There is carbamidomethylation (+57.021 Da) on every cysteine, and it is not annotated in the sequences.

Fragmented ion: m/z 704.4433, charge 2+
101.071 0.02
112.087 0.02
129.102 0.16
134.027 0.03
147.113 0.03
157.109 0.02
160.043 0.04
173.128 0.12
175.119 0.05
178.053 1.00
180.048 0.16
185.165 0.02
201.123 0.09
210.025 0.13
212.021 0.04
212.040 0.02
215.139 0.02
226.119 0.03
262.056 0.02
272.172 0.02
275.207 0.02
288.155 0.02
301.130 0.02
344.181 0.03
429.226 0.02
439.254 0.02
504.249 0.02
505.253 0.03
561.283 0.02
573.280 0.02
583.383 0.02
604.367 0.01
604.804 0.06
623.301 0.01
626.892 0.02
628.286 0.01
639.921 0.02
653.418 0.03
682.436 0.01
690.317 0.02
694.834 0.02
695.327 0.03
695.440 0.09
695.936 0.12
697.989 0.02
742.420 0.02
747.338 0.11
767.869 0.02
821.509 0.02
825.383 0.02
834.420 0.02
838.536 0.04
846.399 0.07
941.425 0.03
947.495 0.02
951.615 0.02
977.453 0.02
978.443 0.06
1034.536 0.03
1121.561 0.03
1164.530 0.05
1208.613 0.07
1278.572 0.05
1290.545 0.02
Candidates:
#1 ELTLLGKPKRPR, probability 90%
Modified residues: none
Chemical formula: C63H114N20O16
Monoisotopic mass: 1406.8722 Da
Explained intensity: 16%
Protein's organism: Homo sapiens
Peak identities: 112.087 (imm(R-NH3)), 157.109 (y1-H2O), 175.119 (y1), 215.139 (a2), 272.172 (y2), 344.181 (b3), 439.254 (b4-H2O), 583.383 (y10++), 639.921 (y11++), 653.418 (y5), 695.440 (prec-H2O++), 695.936 (prec-NH3++), 821.509 (y7-NH3), 838.536 (y7), 951.615 (y8)

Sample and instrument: Species listed for the study: Homo sapiens and Mus musculus. The protease used was trypsin. The instrument used was Q Exactive.